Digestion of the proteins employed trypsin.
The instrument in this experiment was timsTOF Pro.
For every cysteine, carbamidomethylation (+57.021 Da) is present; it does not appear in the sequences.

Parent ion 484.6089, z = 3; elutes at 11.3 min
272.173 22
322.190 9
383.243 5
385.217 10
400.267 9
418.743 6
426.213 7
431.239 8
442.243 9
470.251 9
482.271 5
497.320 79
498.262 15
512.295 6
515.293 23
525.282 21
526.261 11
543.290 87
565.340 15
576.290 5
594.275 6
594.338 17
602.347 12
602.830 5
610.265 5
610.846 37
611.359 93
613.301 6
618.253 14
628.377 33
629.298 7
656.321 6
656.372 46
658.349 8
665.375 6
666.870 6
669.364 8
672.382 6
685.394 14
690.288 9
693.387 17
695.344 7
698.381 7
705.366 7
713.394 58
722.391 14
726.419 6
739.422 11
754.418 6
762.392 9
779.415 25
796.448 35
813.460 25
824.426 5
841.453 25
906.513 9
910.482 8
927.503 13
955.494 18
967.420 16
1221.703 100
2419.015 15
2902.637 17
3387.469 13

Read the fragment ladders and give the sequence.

From precursor m/z 484.6089 and charge 3+, the neutral mass comes to 1450.805 Da.

y series from the C-terminal end, starting value H2O + H+ (19.018):
y2 272.173: +253.155 = perhaps P + R (order unknown)
y3 400.267: +128.094 = K
y4 497.320: +97.053 = P
y5 611.359: +114.039 = N
y6 739.422: +128.063 = Q
y7 796.448: +57.026 = G
The last y ion falls 655.36 short of MH+, which corresponds to residues not identified by this step

b ladder (N-terminus first), start = proton (1.007):
b(n) 385.217: +384.210 = residues not identified by this step
b(n) 442.243: +57.026 = G
b(n) 543.290: +101.047 = T
b(n) 656.372: +113.082 = L/I
b(n) 713.394: +57.022 = G
b(n) 841.453: +128.059 = Q
b(n) 955.494: +114.041 = N

Result: <384.210>GTLGQNPK<253.155>, incomplete where a mass is shown. L is written for L/I.

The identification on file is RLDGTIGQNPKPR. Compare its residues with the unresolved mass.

Gap 384.210 -> RLD (384.212)
Gap 253.155 -> PR (253.154)
Total: 1450.800 Da calculated, 1450.805 Da from the precursor.

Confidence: 0.99
Peak assignments: {"272.173": "y2", "400.267": "y3", "497.320": "y4", "611.359": "y5", "739.422": "y6", "796.448": "y7", "385.217": "b3", "442.243": "b4", "543.290": "b5", "656.372": "b6", "713.394": "b7", "841.453": "b8", "955.494": "b9", "383.243": "y3-NH3", "594.338": "y5-NH3", "722.391": "y6-NH3", "779.415": "y7-NH3", "525.282": "b5-H2O", "526.261": "b5-NH3", "824.426": "b8-NH3", "515.293": "a5", "628.377": "a6", "813.460": "a8", "927.503": "a9"}